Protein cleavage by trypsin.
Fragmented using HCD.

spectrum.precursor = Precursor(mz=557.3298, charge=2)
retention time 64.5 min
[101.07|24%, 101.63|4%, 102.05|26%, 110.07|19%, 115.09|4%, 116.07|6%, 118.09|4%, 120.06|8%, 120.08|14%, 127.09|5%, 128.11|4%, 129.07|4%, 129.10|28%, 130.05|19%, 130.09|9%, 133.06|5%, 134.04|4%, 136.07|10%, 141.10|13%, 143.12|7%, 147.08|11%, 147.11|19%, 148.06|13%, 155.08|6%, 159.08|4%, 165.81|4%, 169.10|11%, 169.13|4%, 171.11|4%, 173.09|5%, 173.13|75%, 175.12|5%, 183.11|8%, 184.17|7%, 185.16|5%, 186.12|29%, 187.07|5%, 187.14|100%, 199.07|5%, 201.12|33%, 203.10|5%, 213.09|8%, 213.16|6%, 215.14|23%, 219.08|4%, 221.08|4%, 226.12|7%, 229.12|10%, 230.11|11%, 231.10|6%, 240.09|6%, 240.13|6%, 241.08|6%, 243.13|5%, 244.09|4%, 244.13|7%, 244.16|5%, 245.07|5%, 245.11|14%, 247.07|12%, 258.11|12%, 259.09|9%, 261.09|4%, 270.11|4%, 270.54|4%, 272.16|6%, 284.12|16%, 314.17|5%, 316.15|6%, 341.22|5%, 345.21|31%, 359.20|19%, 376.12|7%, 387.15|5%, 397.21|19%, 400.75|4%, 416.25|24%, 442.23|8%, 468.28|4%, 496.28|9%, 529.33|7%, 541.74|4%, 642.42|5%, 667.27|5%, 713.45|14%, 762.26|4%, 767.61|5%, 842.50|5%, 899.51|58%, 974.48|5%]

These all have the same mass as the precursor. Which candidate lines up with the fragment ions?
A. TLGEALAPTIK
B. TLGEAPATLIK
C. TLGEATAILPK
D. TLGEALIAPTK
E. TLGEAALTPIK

D, peptide TLGEALIAPTK. The number of matched b and y ions is 8 for A, 7 for B, 8 for C, 10 for D and 7 for E.

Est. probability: 99%
Peaks accounted for:
ion	m/z
imm. E	102.05
y1-H2O	129.10
y1-NH3	130.09
y1	147.11
a2	187.14
b2	215.14
int GEA-H2O	240.09
a3	244.16
int GEA	258.11
b3	272.16
int EAL	314.17
y3	345.21
y4	416.25
y5	529.33
y6	642.42
y7	713.45
y8	842.50
y9	899.51